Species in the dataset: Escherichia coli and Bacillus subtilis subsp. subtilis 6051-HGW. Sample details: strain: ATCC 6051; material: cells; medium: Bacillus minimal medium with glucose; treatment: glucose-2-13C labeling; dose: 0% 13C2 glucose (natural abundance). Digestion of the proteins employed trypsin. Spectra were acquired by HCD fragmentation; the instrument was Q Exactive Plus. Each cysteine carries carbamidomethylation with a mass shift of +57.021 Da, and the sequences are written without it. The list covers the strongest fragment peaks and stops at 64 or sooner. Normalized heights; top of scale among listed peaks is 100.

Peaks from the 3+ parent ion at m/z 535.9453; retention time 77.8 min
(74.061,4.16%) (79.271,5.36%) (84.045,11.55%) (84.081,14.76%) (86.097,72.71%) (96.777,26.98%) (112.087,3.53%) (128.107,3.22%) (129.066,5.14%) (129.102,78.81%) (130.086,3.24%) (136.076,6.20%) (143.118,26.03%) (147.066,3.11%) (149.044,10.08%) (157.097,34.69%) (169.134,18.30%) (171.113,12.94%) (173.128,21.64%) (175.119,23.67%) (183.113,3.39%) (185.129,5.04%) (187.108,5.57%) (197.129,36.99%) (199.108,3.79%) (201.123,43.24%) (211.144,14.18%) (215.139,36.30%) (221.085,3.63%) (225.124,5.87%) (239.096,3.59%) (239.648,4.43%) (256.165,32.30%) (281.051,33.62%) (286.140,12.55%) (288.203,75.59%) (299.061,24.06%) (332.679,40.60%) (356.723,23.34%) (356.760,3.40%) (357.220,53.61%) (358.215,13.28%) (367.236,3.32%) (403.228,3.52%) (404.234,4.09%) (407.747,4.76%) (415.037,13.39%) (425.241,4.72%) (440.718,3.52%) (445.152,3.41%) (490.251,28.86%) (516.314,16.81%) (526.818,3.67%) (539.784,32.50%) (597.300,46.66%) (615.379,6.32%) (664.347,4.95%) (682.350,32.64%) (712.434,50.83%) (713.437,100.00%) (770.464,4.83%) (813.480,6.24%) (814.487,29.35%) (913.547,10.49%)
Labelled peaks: y1 175.119; y3^2 239.648; y5 664.347; y5^2 332.679; y7^2 440.718; y8^2 490.251; y9^2 539.784; y10^2 597.300; y12^2 682.350; b2-18 225.124; a2 215.139; internal GLD 286.140; imm. T 74.061; imm. E-18 84.045; imm. L/I 86.097; imm. R-17 112.087
Suggested sequence: EIGLDVVTDGEFRR, 0.99
Monoisotopic mass: 1604.8158 Da | Precursor mass error: -1.1 ppm | Explained intensity: 28% | Cleavages seen: 8 of 13 | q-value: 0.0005 | Neutral mass: 1604.814 Da
Further peaks fit a co-eluting peptide: GVVTPVIDLR, 2+, precursor 534.82. Ions: b2 157.097; b3 256.165; y2 288.203; y3 403.228; y4 516.314; y5 615.379; y6 712.434; y7 813.480